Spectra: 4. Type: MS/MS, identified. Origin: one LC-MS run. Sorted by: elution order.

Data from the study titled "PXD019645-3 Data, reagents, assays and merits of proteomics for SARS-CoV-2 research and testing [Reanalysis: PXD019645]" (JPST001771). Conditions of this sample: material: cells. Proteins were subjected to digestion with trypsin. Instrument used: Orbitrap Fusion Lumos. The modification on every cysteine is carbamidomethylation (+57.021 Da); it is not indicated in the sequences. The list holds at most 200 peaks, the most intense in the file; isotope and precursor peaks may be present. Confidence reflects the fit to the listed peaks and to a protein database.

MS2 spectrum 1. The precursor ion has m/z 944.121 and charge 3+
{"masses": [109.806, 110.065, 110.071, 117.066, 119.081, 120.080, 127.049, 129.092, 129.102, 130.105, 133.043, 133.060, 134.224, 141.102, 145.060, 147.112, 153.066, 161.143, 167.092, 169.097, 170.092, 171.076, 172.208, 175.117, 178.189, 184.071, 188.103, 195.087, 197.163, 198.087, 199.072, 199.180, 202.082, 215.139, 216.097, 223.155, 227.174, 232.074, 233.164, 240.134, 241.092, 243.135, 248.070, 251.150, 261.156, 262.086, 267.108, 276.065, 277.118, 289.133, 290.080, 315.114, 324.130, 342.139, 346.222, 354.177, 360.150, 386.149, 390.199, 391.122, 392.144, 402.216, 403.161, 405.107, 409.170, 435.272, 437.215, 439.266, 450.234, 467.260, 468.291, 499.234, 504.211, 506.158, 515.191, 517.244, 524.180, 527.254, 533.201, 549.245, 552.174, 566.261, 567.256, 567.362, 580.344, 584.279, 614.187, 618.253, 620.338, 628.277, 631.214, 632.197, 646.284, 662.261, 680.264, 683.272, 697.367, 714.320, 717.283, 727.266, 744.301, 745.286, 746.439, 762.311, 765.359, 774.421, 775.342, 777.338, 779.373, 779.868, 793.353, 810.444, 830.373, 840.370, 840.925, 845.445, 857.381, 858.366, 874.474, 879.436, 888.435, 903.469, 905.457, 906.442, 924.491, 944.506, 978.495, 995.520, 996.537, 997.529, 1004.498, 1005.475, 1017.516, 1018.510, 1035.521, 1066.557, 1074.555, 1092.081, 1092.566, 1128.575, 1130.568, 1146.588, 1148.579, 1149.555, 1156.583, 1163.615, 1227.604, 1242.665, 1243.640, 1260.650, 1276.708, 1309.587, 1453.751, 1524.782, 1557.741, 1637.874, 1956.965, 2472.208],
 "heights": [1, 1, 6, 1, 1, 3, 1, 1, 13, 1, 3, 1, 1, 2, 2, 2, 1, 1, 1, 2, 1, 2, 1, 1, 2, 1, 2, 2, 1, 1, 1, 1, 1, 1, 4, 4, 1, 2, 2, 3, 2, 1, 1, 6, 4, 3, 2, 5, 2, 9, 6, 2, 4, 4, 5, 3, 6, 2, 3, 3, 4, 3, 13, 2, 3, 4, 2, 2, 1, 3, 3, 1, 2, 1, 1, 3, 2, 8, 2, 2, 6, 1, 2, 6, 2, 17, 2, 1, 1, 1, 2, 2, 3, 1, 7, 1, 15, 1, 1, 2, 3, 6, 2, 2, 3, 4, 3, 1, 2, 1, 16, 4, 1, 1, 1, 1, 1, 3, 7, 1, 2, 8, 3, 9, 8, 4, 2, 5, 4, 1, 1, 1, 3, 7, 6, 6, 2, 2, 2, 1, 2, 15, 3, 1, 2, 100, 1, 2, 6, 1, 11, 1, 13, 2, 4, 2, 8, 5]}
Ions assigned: 110.071: H immonium | 117.066: a2 | 120.080: F immonium | 127.049: b2-H2O | 129.102: y1-H2O | 130.105: y1-H2O isotope | 133.043: C(cam) immonium | 141.102: internal PA-CO | 145.060: b2 | 147.112: y1 | 167.092: internal GH-CO | 169.097: internal PA | 184.071: internal SN-H2O | 188.103: internal NT-CO | 195.087: internal GH | 198.087: internal NT-H2O | 199.180: internal LI-CO | 202.082: internal SN | 215.139: internal EL-CO | 216.097: internal NT | 227.174: internal LI | 240.134: internal PAA | 241.092: b3-H2O | 243.135: internal EL | 248.070: internal DC-CO | 261.156: y2 | 262.086: internal TC | 267.108: internal HE | 276.065: internal DC | 277.118: internal FE | 289.133: internal CK | 290.080: internal CE | 324.130: internal GHE | 342.139: b4-H2O | 354.177: internal PAAN | 360.150: b4 | 390.199: y3 | 392.144: internal FED | 402.216: internal CKI | 403.161: internal CEL | 405.107: internal EDC | 437.215: internal LGHE | 467.260: internal PAANI | 504.211: internal TCEL | 517.244: internal DCKI | 527.254: y4 | 533.201: internal EDCK | 552.174: internal FEDC | 566.261: y5-H2O | 567.256: y5-NH3 | 580.344: internal PAANIL | 584.279: y5 | 631.214: b6-H2O | 632.197: b6-NH3 | 697.367: y6 | 744.301: b7-H2O | 745.286: b7-NH3 | 762.311: b7 | 810.444: y7 | 857.381: b8-H2O | 858.366: b8-NH3 | 924.491: y8 | 978.495: y17++ | 995.520: y9 | 1066.557: y10 | 1146.588: y11-NH3 | 1163.615: y11 | 1227.604: y21-NH3++ | 1276.708: y12
Candidate sequences:
1) GSNTCELIFEDCKIPAANILGHENK	99%
Mods: only the fixed ones
Formula: C120H192N34O41S2
Monoisotopic mass: 2829.3426 Da
Matched intensity: 60%
Measured neutral mass: 2829.341 Da
Residues the ladder does not order: G1-S2, N3-T4, C5-L7, F9-K13

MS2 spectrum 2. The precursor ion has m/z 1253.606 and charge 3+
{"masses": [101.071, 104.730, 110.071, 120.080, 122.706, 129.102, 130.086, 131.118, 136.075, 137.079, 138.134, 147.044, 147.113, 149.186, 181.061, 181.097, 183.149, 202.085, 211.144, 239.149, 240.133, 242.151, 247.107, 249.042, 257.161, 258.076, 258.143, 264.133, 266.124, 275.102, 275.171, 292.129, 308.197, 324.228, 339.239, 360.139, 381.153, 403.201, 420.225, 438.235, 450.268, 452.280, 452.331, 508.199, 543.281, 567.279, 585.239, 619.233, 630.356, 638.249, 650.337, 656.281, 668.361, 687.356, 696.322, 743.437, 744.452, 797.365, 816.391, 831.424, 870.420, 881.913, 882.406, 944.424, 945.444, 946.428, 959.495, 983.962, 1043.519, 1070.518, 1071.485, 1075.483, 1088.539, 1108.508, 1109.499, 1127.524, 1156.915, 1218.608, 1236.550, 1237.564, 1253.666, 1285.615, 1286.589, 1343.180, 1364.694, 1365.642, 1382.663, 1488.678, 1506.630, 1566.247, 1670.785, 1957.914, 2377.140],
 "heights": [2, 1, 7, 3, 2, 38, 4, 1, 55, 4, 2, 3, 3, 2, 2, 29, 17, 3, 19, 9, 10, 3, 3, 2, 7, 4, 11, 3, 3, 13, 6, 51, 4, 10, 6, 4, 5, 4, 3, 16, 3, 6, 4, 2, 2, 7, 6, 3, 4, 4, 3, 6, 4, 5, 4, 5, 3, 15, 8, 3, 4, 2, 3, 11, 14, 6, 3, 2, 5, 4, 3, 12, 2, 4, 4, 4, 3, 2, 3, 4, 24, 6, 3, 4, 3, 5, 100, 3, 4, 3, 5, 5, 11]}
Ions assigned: 101.071: Q immonium | 110.071: H immonium | 120.080: F immonium | 129.102: y1-H2O | 130.086: y1-NH3 | 136.075: Y immonium | 137.079: Y immonium isotope | 147.113: y1 | 183.149: internal PI-CO | 211.144: internal PI | 242.151: internal IQ | 257.161: y2-H2O | 258.143: y2-NH3 | 264.133: a2 | 266.124: internal HQ | 275.102: b2-NH3 | 275.171: y2 | 292.129: b2 | 308.197: internal PPL | 324.228: internal PII | 339.239: internal KPI | 360.139: internal TEE | 381.153: internal HQD | 403.201: b3-NH3 | 420.225: b3 | 438.235: y3 | 567.279: y4 | 630.356: b5 | 668.361: internal PIIQSE | 687.356: internal PPLMFT | 696.322: y5 | 743.437: b6 | 797.365: y6 | 881.913: y14++ | 944.424: y7 | 946.428: y15-H2O++ | 983.962: y16++ | 1075.483: y8 | 1285.615: y10 | 1365.642: y11-NH3 | 1382.663: y11 | 2377.140: b21
Candidate sequences:
1) YQKPIIQSEYGAETIAGFHQDPPLMFTEEYQK	99%
Mods: none
Formula: C172H252N40O53S
Monoisotopic mass: 3757.7974 Da
Matched intensity: 67%
Measured neutral mass: 3757.796 Da
Residues the ladder does not order: Y1-Q2, P4-I5, Q7-A16, G17-F18, H19-D21, P23-L24

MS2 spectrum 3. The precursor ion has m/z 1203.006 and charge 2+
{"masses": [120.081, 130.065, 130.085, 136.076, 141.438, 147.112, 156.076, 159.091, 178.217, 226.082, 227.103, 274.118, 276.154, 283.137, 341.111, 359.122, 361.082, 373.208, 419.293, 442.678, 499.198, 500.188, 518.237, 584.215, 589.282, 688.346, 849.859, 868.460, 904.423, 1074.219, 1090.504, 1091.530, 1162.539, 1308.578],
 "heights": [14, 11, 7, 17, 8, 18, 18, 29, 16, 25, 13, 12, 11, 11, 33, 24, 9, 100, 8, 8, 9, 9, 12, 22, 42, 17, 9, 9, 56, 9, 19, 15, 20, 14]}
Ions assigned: 120.081: F immonium | 130.085: y1-NH3 | 147.112: y1 | 159.091: W immonium | 226.082: b2-H2O | 227.103: internal PE | 274.118: internal WS | 276.154: y2 | 341.111: b3-H2O | 359.122: b3 | 373.208: y3 | 584.215: b5-H2O | 589.282: y5 | 688.346: y6 | 904.423: y8 | 1090.504: y9 | 1308.578: y11
Candidate sequences:
1) ENDWGFSNFM(+15.99)AWSEVTDPEK	90%
Mods: oxidation on M10
Formula: C107H145N25O37S
Monoisotopic mass: 2403.9954 Da
Matched intensity: 70%
Measured neutral mass: 2403.997 Da
Residues the ladder does not order: E1-D3, W4-F9, M10-A11, S13-E14, T16-D17

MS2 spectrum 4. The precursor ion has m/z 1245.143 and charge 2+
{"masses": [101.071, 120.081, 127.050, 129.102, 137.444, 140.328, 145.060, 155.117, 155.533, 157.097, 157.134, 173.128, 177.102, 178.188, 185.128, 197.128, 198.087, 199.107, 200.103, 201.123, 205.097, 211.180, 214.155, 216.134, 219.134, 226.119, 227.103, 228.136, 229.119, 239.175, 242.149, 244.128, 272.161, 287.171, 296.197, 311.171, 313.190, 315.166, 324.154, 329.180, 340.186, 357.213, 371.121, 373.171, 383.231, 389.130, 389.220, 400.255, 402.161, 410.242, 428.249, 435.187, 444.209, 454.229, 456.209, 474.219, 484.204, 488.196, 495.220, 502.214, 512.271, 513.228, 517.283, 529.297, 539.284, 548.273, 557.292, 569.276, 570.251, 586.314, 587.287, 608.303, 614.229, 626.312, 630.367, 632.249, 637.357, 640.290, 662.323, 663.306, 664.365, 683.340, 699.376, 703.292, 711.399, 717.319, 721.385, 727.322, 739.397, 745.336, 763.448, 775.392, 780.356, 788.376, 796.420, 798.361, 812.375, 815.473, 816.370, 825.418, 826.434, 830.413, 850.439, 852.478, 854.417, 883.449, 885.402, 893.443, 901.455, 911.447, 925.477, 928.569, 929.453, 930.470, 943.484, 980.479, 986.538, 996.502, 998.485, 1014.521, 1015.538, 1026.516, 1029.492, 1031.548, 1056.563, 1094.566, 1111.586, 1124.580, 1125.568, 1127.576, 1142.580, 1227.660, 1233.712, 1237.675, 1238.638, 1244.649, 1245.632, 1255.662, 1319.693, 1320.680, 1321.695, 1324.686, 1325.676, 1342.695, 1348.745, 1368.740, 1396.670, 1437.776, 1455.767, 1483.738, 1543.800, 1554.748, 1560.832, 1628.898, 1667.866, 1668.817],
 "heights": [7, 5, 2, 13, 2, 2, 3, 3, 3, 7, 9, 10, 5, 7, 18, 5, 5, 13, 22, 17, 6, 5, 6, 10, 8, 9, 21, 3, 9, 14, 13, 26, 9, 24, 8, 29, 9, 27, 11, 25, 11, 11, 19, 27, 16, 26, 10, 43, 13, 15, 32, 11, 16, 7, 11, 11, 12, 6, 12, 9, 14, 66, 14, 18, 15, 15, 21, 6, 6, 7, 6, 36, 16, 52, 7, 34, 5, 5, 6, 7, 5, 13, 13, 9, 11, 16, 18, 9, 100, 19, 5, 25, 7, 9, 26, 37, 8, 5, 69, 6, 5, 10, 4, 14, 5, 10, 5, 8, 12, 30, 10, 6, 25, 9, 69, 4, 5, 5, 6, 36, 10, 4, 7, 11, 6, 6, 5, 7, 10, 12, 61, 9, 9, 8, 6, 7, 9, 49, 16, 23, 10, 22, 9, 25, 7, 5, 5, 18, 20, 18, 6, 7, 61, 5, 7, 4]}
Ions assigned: 101.071: Q immonium | 120.081: F immonium | 157.134: a2 | 185.128: b2 | 201.123: y2-H2O | 219.134: y2 | 226.119: internal SGV-H2O | 244.128: internal SGV | 272.161: b3 | 311.171: b4-H2O | 315.166: internal ASGV | 329.180: b4 | 373.171: internal SGVE | 389.130: internal EGSD | 389.220: internal IGFA | 400.255: a5 | 410.242: b5-H2O | 428.249: b5 | 513.228: internal PDDGK | 529.297: y5-H2O | 539.284: b6-H2O | 557.292: b6 | 626.312: internal PDDGKL | 683.340: b8-H2O | 788.376: a9 | 798.361: b9-H2O | 816.370: b9 | 825.418: b17-H2O++ | 854.417: b18-NH3++ | 901.455: a10 | 911.447: b10-H2O | 929.453: b10 | 1026.516: b11 | 1127.576: b23-NH3++ | 1233.712: y12 | 1348.745: y13 | 1543.800: y15-NH3 | 1554.748: b16 | 1560.832: y15 | 1667.866: b17
Candidate sequences:
1) LASGVEGSDIPDDGKLIGFAQLSIS	90%
Mods: none
Formula: C109H177N27O39
Monoisotopic mass: 2488.2697 Da
Matched intensity: 36%
Measured neutral mass: 2488.271 Da
Residues the ladder does not order: L1-A2, G7-D9, G14-L16, G18-S23, I24-S25